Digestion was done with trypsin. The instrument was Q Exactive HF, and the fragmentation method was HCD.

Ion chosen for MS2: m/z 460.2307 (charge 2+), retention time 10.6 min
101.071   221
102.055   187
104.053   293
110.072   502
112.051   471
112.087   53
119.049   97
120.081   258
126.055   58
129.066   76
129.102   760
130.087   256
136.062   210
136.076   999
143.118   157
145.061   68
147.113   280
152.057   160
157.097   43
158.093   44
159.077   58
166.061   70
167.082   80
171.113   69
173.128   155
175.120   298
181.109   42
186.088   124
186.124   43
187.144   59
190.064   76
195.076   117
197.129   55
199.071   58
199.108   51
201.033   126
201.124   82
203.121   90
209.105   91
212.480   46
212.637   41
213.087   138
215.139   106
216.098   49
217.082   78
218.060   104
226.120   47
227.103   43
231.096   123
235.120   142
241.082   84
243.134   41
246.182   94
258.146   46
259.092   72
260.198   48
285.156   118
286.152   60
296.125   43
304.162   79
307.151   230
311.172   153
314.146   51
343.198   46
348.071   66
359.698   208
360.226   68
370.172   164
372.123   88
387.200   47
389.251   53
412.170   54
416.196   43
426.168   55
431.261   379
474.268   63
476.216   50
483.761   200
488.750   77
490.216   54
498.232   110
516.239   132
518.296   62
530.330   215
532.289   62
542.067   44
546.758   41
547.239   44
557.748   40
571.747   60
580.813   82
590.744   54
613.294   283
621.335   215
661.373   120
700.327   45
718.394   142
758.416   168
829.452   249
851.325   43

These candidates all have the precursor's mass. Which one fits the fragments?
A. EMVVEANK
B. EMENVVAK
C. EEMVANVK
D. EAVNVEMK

Which one? C, EEMVANVK. Tally of matched b and y ions: 1 for A, 2 for B, 7 for C and 1 for D.

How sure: very high, 99%
Labelled peaks: 147.113 [y1] | 246.182 [y2] | 360.226 [y3] | 431.261 [y4] | 530.330 [y5] | 661.373 [y6] | 259.092 [b2] | 129.102 [y1-H2O] | 130.087 [y1-NH3] | 343.198 [y3-NH3] | 387.200 [y7-NH3++] | 241.082 [b2-H2O] | 372.123 [b3-H2O] | 102.055 [a1] | 231.096 [a2] | 104.053 [immonium M]